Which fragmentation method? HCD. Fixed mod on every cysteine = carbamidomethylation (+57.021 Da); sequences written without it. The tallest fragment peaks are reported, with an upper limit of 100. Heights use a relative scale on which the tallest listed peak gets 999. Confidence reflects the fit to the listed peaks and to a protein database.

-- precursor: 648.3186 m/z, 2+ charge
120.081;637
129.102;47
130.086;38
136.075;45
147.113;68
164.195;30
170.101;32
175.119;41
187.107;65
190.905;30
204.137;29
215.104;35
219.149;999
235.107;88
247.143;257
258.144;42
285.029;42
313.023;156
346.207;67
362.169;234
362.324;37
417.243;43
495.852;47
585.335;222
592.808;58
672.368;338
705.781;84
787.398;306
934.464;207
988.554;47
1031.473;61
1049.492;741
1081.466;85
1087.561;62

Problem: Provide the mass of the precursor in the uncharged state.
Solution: First m/z − 1.00728, then × 2: 1294.623 Da.

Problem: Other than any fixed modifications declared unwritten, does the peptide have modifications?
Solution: No reportable modification.

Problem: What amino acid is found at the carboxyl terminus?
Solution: Lysine (K)

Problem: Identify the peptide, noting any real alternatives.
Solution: FVDFDSPAAAQK [secure]

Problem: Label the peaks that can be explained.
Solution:
147.113: y1
346.207: y3
417.243: y4
585.335: y6
672.368: y7
787.398: y8
934.464: y9
1049.492: y10
247.143: b2
362.169: b3
129.102: y1-H2O
130.086: y1-NH3
258.144: y2-NH3
1031.473: y10-H2O
219.149: a2
187.107: internal VD-CO
215.104: internal VD
120.081: imm. F

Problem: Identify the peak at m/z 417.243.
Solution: That peak, m/z 417.243, is y4: the last 4 residues (AAQK), charge 1+.

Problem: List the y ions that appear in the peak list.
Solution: y1, y3, y4, y6, y7, y8, y9 and y10.

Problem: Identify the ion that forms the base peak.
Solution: m/z 219.149: a2, the first 2 residues (FV), charge 1+, minus CO.